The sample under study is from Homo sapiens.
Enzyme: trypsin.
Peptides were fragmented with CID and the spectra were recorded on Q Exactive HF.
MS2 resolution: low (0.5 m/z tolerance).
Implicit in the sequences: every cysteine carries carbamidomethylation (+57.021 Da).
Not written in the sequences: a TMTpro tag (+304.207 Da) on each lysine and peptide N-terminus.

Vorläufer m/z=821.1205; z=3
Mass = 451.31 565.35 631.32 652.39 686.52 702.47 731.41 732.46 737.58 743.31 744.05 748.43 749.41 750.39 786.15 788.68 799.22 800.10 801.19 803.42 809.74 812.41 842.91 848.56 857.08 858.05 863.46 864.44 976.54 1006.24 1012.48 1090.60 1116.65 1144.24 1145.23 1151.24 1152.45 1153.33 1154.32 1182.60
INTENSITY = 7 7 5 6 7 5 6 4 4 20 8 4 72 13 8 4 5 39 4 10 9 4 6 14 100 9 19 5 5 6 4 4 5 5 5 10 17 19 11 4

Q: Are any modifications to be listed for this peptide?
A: No reportable modification.

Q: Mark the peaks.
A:
- y1, 451.31
- y2, 565.35
- y3, 652.39
- y4, 749.41
- y5, 863.46
- y6, 976.54
- y7, 1090.60
- b1, 737.58
- b6^2+, 686.52
- b7^2+, 743.31
- b8^2+, 800.10
- b9^2+, 857.08
- b12^2+, 1006.24
- y4-H2O, 731.41
- y4 M+1, 750.39
- y5 M+1, 864.44

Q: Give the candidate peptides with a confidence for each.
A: KCVSCQNLNPSNK - confident

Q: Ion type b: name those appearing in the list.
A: b1, b6, b7, b8, b9 and b12.

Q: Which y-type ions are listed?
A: y1, y2, y3, y4, y5, y6 and y7.

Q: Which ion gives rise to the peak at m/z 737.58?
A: The ion b1 accounts for m/z 737.58: the first residue (K), charge 1+.

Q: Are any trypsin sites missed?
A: Missed after K1; count 1.